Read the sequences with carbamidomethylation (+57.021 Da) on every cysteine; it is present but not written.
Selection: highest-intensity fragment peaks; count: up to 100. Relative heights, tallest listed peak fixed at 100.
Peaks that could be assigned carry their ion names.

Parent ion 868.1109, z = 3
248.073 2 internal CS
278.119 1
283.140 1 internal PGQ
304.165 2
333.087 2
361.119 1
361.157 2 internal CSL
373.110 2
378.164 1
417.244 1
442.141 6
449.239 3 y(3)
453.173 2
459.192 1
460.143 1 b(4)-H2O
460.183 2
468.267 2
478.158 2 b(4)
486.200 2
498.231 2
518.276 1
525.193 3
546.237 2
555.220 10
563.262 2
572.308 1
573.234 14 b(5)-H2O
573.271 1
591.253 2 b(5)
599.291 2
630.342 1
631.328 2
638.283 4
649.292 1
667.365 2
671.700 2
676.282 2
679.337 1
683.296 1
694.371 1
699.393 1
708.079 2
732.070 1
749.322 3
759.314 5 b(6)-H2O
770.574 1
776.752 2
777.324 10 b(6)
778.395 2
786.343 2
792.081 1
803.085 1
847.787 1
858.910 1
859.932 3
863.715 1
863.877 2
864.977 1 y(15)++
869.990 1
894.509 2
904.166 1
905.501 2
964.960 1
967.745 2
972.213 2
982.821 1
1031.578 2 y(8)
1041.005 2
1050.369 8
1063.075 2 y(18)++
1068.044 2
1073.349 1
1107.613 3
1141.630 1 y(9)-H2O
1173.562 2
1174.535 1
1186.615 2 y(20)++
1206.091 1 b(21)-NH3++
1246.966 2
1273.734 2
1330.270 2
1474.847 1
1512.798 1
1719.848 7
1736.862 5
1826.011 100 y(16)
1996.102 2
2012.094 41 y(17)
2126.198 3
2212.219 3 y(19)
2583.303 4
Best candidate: ETCSLWPGQALSLQVEQLLHHR
Conf.: strong
Calculated monoisotopic mass: 2601.3122 Da | Explained intensity: 56% | Cleavages seen: 8 of 21 | From protein: Spermidine synthase (SRM, P19623) | Residues the ladder does not order: E1-T2, G8-Q14, V15-L19, H20-R22

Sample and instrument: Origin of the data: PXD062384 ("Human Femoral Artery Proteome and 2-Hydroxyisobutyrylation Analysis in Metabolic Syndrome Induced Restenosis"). The origin of the sample is Homo sapiens. Digested with trypsin. The data come from timsTOF Pro. The peak lists were processed by MaxQuant, which moves fragments of known charge to their 1+ m/z.